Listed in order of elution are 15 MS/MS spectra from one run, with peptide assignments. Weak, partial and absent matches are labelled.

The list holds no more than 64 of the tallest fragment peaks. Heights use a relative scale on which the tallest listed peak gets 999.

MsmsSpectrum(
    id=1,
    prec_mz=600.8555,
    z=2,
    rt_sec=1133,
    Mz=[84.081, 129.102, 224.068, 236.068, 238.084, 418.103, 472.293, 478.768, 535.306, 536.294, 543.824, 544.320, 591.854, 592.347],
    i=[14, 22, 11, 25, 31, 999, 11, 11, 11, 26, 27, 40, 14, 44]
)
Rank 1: KEREKERIL 90%
Modified residues: none | Molecular formula: C51H93N17O16 | Source protein: Eukaryotic translation initiation factor 3 subunit A (EIF3A, Q14152)
Ion assignments: 472.293 = y7²⁺, 478.768 = b7²⁺, 535.306 = b8²⁺ +I, 591.854 = precursor-H2O²⁺, 592.347 = precursor-NH3²⁺, 84.081 = Imm-K-NH3

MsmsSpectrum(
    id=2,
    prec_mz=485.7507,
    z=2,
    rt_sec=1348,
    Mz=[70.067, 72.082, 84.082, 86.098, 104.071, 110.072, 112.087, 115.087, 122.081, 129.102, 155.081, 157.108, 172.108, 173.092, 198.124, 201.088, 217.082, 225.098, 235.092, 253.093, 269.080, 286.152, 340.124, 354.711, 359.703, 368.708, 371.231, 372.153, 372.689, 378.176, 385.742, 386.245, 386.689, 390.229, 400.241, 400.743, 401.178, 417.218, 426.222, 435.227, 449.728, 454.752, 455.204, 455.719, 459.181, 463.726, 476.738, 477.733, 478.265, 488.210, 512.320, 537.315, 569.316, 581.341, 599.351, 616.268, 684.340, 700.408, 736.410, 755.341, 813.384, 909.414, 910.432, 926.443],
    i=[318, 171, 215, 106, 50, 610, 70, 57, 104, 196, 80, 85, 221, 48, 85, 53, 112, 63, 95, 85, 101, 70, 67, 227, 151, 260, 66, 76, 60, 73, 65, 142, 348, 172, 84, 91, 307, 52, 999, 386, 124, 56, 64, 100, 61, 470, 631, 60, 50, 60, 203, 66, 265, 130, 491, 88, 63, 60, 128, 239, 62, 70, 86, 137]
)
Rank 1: REIISHDT 99%
Modified residues: none | Molecular formula: C40H67N13O15 | Source protein: NADH-cytochrome b5 reductase 3 (CYB5R3, P00387)
Ion assignments: 235.092 = y2 +DT, 372.153 = y3 +H, 459.181 = y4 +S, 286.152 = b2 +RE, 512.320 = b4 +II, 599.351 = b5 +S, 736.410 = b6 +H, 368.708 = b6²⁺, 426.222 = b7²⁺ +D, 217.082 = y2-H2O, 581.341 = b5-H2O, 359.703 = b6-H2O²⁺, 417.218 = b7-H2O²⁺, 225.098 = internal SH, 253.093 = internal HD, 340.124 = internal SHD, 86.098 = Imm-L/I, 110.072 = Imm-H, 112.087 = Imm-R-NH3

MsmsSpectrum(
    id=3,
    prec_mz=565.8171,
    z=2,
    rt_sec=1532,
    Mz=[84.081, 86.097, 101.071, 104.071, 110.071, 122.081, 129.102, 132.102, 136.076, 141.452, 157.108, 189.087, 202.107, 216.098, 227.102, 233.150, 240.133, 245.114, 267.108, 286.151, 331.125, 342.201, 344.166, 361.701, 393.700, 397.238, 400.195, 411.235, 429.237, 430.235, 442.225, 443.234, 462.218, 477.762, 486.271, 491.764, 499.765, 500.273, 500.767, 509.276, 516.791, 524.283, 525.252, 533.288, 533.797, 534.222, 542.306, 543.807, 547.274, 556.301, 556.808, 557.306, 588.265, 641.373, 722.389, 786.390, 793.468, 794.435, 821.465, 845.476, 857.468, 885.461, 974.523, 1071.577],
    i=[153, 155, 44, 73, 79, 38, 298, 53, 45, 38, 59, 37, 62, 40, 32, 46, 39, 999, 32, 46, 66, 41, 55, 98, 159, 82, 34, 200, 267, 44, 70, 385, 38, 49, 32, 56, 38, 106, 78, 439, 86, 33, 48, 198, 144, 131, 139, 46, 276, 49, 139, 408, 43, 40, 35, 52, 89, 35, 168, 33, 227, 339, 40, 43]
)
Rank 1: REIQRQSTL 99%
Modified residues: none | Molecular formula: C46H83N17O16 | Source protein: HMG domain-containing protein 3 (HMGXB3, Q12766)
Ion assignments: 132.102 = y1 +L, 233.150 = y2 +T, 845.476 = y7, 974.523 = y8 +E, 286.151 = b2 +RE, 342.201 = b5²⁺ +IQR, 500.273 = b8²⁺ +QST, 430.235 = y4-H2O, 509.276 = b4-H2O, 794.435 = b6-NH3, 556.808 = precursor-H2O²⁺, 557.306 = precursor-NH3²⁺, 86.097 = Imm-L/I, 101.071 = Imm-Q

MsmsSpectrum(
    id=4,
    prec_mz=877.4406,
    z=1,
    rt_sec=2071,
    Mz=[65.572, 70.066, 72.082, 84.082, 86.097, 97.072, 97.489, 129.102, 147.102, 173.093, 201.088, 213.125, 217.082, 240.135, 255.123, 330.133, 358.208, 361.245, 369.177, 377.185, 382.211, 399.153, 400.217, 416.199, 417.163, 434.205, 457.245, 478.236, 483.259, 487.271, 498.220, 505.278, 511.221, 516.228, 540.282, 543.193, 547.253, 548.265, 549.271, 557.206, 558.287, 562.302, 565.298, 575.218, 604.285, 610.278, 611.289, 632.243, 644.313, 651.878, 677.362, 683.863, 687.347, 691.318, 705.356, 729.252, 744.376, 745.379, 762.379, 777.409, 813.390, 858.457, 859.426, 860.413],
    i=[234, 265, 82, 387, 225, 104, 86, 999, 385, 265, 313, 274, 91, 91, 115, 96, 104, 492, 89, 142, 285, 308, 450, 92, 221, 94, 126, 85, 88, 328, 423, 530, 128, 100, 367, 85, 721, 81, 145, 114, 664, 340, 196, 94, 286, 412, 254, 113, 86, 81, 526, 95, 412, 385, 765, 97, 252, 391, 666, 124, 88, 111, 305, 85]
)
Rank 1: AEKAGTFGP 99%
Modified residues: none | Molecular formula: C39H60N10O13 | Source protein: Trafficking protein particle complex subunit 4 (TRAPPC4, Q9Y296)
Ion assignments: 173.093 = y2 +GP, 478.236 = y5 +GTF, 549.271 = y6 +A, 677.362 = y7 +K, 201.088 = b2 +AE, 400.217 = b4 +KA, 457.245 = b5 +G, 558.287 = b6 +T, 705.356 = b7 +F, 762.379 = b8 +G, 382.211 = b4-H2O, 540.282 = b6-H2O, 687.347 = b7-H2O, 744.376 = b8-H2O, 859.426 = precursor-H2O, 860.413 = precursor-NH3, 358.208 = internal KAGT, 377.185 = internal AGTF, 70.066 = Imm-P, 84.082 = Imm-K-NH3

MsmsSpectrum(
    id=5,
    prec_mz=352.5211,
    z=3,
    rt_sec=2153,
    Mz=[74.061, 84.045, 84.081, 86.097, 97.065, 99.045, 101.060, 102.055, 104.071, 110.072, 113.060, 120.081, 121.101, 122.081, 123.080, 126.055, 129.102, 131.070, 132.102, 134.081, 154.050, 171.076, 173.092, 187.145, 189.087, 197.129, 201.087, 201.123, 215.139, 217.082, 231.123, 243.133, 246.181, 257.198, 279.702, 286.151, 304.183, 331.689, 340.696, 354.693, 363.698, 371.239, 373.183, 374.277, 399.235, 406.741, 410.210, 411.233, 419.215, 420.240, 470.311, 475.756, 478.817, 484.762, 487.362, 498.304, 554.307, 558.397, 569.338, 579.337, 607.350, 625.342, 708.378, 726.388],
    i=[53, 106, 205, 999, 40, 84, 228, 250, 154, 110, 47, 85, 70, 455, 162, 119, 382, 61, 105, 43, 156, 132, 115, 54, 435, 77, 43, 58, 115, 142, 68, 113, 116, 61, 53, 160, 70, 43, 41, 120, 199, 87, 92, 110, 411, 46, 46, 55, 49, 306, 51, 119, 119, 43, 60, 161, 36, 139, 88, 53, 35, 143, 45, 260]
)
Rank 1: SELTARHEL 99%
Modified residues: none | Molecular formula: C44H74N14O16 | Source protein: Protein diaphanous homolog 1 (DIAPH1, O60610)
Ion assignments: 132.102 = y1 +L, 554.307 = y4 +RHE, 625.342 = y5 +A, 726.388 = y6 +T, 363.698 = y6²⁺, 420.240 = y7²⁺ +L, 484.762 = y8²⁺ +E, 217.082 = b2 +SE, 243.133 = y2-H2O, 708.378 = y6-H2O, 354.693 = y6-H2O²⁺, 411.233 = y7-H2O²⁺, 475.756 = y8-H2O²⁺, 189.087 = a2, 74.061 = Imm-T, 84.045 = Imm-E-H2O, 86.097 = Imm-L/I, 102.055 = Imm-E, 110.072 = Imm-H
Apparently also in the isolation window: RELVAIKKV (3+), giving 246.181 = y2, 286.151 = b2, 374.277 = y3, 399.235 = b3, 487.362 = y4, 498.304 = b4, 558.397 = y5, 569.338 = b5

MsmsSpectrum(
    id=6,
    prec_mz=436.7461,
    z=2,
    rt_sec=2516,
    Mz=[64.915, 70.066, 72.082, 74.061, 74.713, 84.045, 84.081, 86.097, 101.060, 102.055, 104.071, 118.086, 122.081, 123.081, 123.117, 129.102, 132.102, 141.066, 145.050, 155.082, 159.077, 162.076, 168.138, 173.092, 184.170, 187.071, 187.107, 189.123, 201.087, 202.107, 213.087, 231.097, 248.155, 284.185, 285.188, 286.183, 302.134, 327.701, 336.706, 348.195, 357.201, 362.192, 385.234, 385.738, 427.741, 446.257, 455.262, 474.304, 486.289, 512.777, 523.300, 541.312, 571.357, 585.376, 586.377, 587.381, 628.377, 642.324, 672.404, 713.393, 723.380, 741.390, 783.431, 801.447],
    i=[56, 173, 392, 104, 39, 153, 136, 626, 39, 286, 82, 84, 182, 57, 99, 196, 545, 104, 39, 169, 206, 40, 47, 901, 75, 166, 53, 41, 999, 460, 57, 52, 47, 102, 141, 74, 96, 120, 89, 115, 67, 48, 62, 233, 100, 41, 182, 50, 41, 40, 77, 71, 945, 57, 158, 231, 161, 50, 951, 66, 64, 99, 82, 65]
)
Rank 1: AETPRSVL 99%
Modified residues: none | Molecular formula: C37H65N11O13 | Source protein: AP-1 complex subunit sigma-2 (AP1S2, P56377)
Ion assignments: 132.102 = y1 +L, 474.304 = y4 +RSV, 571.357 = y5 +P, 286.183 = y5²⁺, 672.404 = y6 +T, 336.706 = y6²⁺, 801.447 = y7 +E, 201.087 = b2 +AE, 302.134 = b3 +T, 642.324 = b6 +PRS, 741.390 = b7 +V, 327.701 = y6-H2O²⁺, 783.431 = y7-H2O, 723.380 = b7-H2O, 362.192 = b7-H2O²⁺, 173.092 = a2, 713.393 = a7, 427.741 = precursor-H2O²⁺, 187.107 = internal SV, 213.087 = internal ET-H2O, 231.097 = internal ET, 70.066 = Imm-P, 72.082 = Imm-V, 74.061 = Imm-T, 84.045 = Imm-E-H2O, 86.097 = Imm-L/I, 102.055 = Imm-E

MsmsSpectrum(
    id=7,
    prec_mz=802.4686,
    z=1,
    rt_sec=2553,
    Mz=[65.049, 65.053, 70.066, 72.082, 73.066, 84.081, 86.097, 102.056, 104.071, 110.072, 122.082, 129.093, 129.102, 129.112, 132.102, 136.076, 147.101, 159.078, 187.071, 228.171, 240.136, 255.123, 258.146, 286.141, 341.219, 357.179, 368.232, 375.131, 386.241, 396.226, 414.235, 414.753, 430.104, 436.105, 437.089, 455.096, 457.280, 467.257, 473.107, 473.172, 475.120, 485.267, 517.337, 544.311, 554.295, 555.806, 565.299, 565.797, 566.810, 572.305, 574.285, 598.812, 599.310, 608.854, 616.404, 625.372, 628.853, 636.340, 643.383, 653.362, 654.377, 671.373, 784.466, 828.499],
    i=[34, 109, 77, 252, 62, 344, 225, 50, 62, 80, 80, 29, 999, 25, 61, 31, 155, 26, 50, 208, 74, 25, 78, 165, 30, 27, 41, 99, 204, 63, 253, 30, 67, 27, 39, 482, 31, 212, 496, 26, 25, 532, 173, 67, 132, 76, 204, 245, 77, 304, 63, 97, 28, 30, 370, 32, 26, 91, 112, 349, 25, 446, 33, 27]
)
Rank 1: ADVKASVL 99%
Modified residues: none | Molecular formula: C35H63N9O12 | Source protein: Nuclear pore complex protein Nup93 (NUP93, Q8N1F7)
Ion assignments: 132.102 = y1 +L, 517.337 = y5, 616.404 = y6 +V, 187.071 = b2 +AD, 286.141 = b3 +V, 414.235 = b4 +K, 485.267 = b5 +A, 572.305 = b6 +S, 671.373 = b7 +V, 396.226 = b4-H2O, 467.257 = b5-H2O, 554.295 = b6-H2O, 653.362 = b7-H2O, 159.078 = a2, 258.146 = a3, 386.241 = a4, 457.280 = a5, 544.311 = a6, 643.383 = a7, 228.171 = internal VK, 72.082 = Imm-V, 84.081 = Imm-K-NH3, 86.097 = Imm-L/I

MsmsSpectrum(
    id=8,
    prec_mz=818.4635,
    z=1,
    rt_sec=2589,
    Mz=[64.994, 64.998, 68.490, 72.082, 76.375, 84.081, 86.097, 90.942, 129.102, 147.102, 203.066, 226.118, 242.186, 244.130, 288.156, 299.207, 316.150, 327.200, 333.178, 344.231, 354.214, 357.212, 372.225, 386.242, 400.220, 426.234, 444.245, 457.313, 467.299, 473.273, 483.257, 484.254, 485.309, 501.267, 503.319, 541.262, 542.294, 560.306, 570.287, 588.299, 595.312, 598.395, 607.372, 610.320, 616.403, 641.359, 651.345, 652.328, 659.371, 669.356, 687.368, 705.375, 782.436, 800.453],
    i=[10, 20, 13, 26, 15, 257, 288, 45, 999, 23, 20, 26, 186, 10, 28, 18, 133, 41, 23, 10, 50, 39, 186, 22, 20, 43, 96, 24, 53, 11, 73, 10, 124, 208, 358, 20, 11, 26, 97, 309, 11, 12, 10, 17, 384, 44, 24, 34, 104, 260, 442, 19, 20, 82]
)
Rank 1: SDIKGSVL 99%
Modified residues: none | Molecular formula: C35H63N9O13 | Source protein: Alpha-2-macroglobulin receptor-associated protein (LRPAP1, P30533)
Ion assignments: 503.319 = y5, 616.403 = y6 +I, 203.066 = b2 +SD, 316.150 = b3 +I, 444.245 = b4 +K, 501.267 = b5 +G, 588.299 = b6 +S, 687.368 = b7 +V, 357.212 = y4-H2O, 485.309 = y5-H2O, 598.395 = y6-H2O, 426.234 = b4-H2O, 483.257 = b5-H2O, 570.287 = b6-H2O, 669.356 = b7-H2O, 288.156 = a3, 473.273 = a5, 560.306 = a6, 659.371 = a7, 800.453 = precursor-H2O, 226.118 = internal GSV-H2O, 242.186 = internal IK, 244.130 = internal GSV, 299.207 = internal IKG, 372.225 = internal KGSV, 386.242 = internal IKGS, 72.082 = Imm-V, 84.081 = Imm-K-NH3, 86.097 = Imm-L/I

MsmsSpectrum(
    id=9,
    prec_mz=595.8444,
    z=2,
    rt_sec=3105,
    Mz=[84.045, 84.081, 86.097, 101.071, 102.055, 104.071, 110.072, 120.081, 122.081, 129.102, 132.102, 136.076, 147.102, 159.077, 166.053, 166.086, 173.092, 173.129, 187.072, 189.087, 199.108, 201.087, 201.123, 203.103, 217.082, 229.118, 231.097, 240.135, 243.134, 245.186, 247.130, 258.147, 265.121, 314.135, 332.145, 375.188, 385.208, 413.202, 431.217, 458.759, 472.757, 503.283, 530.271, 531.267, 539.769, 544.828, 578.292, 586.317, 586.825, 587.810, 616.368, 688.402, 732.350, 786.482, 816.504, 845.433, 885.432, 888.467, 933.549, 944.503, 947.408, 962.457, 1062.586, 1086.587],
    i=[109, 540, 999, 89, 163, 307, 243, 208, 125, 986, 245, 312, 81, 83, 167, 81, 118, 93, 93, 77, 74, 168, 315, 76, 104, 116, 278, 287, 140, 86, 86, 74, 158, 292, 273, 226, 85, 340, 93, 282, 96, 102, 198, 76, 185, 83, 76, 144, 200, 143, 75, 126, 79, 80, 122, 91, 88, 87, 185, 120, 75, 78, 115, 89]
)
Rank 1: KEFGLLKPTSA 99%
Modified residues: none | Molecular formula: C55H91N13O16 | Source protein: Zinc finger protein 638 (ZNF638, Q14966)
Ion assignments: 375.188 = y4, 503.283 = y5 +K, 616.368 = y6 +L, 786.482 = y8 +GL, 933.549 = y9 +F, 1062.586 = y10 +E, 258.147 = b2 +KE, 688.402 = b6, 816.504 = b7 +K, 159.077 = y2-H2O, 458.759 = y9-NH3²⁺, 240.135 = b2-H2O, 84.045 = Imm-E-H2O, 84.081 = Imm-K-NH3, 86.097 = Imm-L/I, 102.055 = Imm-E, 120.081 = Imm-F

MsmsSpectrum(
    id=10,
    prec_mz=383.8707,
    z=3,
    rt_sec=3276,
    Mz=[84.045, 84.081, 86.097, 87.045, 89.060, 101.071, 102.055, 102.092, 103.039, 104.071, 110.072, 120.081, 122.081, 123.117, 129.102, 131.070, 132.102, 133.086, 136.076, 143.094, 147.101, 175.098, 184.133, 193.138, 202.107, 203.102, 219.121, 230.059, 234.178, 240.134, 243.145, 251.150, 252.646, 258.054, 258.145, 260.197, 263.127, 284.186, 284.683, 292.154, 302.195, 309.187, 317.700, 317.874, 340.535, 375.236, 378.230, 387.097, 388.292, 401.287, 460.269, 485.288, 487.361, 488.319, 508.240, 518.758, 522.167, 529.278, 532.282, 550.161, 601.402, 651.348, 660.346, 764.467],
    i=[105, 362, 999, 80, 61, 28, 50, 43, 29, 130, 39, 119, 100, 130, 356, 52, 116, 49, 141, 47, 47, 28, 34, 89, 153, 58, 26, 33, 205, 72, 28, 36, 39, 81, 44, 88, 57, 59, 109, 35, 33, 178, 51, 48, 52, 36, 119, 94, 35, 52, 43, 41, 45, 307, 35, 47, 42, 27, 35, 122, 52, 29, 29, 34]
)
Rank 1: KESYILHM[+15.9949]I 95%
Modified residues: oxidation on M8 | Molecular formula: C52H84N12O15S | Source protein: Phospholipase ABHD3 (ABHD3, Q8WU67)
Ion assignments: 132.102 = y1 +I, 529.278 = y4 +LHM[+15.9949], 258.145 = b2 +KE, 508.240 = b4 +SY, 240.134 = b2-H2O, 84.045 = Imm-E-H2O, 84.081 = Imm-K-NH3, 86.097 = Imm-L/I, 102.055 = Imm-E, 110.072 = Imm-H, 136.076 = Imm-Y

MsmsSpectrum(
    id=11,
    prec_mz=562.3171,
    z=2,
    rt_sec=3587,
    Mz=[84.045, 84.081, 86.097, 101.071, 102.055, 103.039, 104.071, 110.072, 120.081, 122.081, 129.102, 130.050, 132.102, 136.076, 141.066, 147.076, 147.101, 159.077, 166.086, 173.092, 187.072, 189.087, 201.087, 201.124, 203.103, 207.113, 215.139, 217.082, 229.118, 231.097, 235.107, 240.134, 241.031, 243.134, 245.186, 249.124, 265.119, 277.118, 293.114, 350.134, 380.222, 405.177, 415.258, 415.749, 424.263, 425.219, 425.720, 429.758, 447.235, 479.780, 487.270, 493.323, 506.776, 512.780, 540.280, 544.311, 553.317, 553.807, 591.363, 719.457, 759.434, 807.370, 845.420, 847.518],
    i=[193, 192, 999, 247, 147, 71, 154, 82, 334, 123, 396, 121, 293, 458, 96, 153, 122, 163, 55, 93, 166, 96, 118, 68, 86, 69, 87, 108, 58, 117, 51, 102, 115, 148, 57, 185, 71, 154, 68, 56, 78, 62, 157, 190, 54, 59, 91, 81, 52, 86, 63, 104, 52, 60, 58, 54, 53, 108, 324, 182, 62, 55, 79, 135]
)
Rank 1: FEQKGFRLV 99%
Modified residues: none | Molecular formula: C53H82N14O13
Ion assignments: 591.363 = y5, 719.457 = y6 +K, 847.518 = y7 +Q, 424.263 = y7²⁺, 277.118 = b2 +FE, 405.177 = b3 +Q, 447.235 = b7²⁺, 415.749 = y7-NH3²⁺, 479.780 = y8-H2O²⁺, 249.124 = a2, 553.317 = precursor-H2O²⁺, 553.807 = precursor-NH3²⁺, 84.045 = Imm-E-H2O, 84.081 = Imm-K-NH3, 86.097 = Imm-L/I, 101.071 = Imm-Q, 102.055 = Imm-E, 120.081 = Imm-F

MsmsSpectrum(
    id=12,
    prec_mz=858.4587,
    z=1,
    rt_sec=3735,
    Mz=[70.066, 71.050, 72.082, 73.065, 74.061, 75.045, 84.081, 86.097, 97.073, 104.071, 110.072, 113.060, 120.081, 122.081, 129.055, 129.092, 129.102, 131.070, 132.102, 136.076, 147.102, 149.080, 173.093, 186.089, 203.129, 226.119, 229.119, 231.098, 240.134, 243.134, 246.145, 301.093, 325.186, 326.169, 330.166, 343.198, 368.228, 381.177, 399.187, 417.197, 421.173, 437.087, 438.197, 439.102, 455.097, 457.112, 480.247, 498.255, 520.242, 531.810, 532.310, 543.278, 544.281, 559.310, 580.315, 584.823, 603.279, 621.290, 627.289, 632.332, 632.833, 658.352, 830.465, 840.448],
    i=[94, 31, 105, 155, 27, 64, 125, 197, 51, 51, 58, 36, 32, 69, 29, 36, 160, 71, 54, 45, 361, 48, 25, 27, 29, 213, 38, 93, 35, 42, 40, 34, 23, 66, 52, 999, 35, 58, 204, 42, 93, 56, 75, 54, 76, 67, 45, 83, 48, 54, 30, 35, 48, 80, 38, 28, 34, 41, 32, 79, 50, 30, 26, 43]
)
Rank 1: TEVSVPQV 85% or DLTSVPNL 10%
More than one peptide fits the precursor and some of the fragments.
Modified residues: none | Molecular formula: C37H63N9O14 | Source protein: Poly(A) polymerase alpha (PAPOLA, P51003)
Ion assignments under the best match: 246.145 = y2 +QV, 343.198 = y3 +P, 231.098 = b2 +TE, 330.166 = b3 +V, 417.197 = b4 +S, 325.186 = y3-H2O, 399.187 = b4-H2O, 498.255 = b5-H2O, 74.061 = a1, 840.448 = precursor-H2O, 70.066 = Imm-P, 72.082 = Imm-V

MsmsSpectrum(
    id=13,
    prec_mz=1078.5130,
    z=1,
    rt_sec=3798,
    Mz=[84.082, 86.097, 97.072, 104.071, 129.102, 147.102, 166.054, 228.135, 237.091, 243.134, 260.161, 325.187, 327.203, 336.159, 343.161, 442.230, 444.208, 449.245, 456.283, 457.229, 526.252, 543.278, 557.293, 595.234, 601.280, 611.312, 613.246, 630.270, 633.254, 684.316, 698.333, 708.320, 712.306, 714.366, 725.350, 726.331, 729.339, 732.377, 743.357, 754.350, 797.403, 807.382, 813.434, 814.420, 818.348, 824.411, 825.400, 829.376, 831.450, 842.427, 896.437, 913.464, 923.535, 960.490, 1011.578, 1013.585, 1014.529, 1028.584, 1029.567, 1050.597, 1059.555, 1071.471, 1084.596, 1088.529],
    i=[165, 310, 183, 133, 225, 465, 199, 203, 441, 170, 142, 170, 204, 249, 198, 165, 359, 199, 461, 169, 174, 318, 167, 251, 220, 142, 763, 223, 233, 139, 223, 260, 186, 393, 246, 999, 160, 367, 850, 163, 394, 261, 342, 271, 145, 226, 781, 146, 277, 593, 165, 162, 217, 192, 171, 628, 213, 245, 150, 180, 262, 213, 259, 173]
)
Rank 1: GELTDNLVAM[+15.9949] 60% or DTIGQDLVAM[+15.9949] 25%
More than one peptide fits the precursor and some of the fragments.
Ion assignments under the best match: 166.054 = y1 +M[+15.9949], 237.091 = y2 +A, 336.159 = y3 +V, 449.245 = y4 +L, 630.270 = b6, 743.357 = b7 +L, 842.427 = b8 +V, 913.464 = b9 +A, 613.246 = b6-NH3, 725.350 = b7-H2O, 726.331 = b7-NH3, 824.411 = b8-H2O, 825.400 = b8-NH3, 896.437 = b9-NH3, 327.203 = internal NLV, 343.161 = internal DNL, 442.230 = internal DNLV, 444.208 = internal LTDN, 86.097 = Imm-L/I

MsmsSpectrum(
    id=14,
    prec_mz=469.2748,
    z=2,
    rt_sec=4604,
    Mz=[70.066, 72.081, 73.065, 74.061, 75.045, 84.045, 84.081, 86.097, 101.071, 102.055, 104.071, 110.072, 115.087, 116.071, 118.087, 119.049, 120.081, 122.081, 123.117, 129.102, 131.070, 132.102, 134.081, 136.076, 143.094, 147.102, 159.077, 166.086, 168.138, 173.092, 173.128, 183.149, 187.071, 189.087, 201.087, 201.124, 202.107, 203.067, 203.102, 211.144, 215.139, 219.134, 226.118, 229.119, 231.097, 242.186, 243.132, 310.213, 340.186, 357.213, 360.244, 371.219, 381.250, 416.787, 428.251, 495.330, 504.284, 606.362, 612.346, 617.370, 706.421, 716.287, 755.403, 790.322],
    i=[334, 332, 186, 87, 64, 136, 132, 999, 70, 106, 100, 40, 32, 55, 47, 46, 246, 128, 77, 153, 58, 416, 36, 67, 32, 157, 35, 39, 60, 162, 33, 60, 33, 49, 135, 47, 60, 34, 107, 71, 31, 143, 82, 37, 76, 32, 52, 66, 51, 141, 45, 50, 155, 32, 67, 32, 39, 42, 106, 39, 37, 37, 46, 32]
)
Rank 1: AEPLVAPQL 90%
Modified residues: none | Molecular formula: C43H72N10O13 | Source protein: Nucleolar GTP-binding protein 2 (GNL2, Q13823)
Ion assignments: 132.102 = y1 +L, 357.213 = y3 +PQ, 428.251 = y4 +A, 201.087 = b2 +AE, 243.132 = y2-NH3, 340.186 = y3-NH3, 173.092 = a2, 183.149 = internal PL-CO, 211.144 = internal PL, 226.118 = internal PQ, 310.213 = internal PLV, 381.250 = internal PLVA, 606.362 = internal PLVAPQ, 70.066 = Imm-P, 72.081 = Imm-V, 84.045 = Imm-E-H2O, 86.097 = Imm-L/I, 101.071 = Imm-Q, 102.055 = Imm-E

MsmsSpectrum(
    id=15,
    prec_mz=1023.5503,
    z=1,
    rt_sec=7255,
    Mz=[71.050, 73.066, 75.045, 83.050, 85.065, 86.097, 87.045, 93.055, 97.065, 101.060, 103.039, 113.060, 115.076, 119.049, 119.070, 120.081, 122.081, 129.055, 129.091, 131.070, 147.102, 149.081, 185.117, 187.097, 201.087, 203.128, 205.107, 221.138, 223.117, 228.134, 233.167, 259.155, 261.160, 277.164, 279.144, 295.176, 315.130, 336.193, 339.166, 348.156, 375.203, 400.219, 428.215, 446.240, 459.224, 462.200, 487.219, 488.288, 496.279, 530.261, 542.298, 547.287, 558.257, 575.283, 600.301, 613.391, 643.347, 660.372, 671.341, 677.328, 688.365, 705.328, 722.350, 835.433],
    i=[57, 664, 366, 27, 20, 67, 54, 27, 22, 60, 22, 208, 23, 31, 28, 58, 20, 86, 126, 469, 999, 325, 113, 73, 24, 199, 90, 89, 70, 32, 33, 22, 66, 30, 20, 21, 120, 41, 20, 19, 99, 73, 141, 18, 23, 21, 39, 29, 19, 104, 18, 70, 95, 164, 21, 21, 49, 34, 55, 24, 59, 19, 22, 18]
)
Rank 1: AENLFIFGL 90%
Modified residues: none | Molecular formula: C50H74N10O13 | Source protein: Glycogen phosphorylase, brain form (PYGB, P11216)
Ion assignments: 336.193 = y3 +FGL, 201.087 = b2 +AE, 315.130 = b3 +N, 428.215 = b4 +L, 575.283 = b5 +F, 688.365 = b6 +I, 835.433 = b7 +F, 558.257 = b5-NH3, 671.341 = b6-NH3, 400.219 = a4, 547.287 = a5, 660.372 = a6, 86.097 = Imm-L/I, 120.081 = Imm-F

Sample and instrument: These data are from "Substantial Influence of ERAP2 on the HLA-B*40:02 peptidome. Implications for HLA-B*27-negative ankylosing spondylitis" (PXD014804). This sample is of Homo sapiens origin. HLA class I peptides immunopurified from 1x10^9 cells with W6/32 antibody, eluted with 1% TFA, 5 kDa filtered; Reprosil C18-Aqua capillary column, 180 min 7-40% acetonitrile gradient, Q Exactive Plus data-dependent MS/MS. Conditions of this sample: strain: HMy2.C1R transfected with HLA-B*40:02; material: B lymphoblastoid cells; extract: HLA class I-bound peptides (W6/32 immunoaffinity, acid elution). These peptides were analyzed without prior protease digestion. Fragmentation = HCD.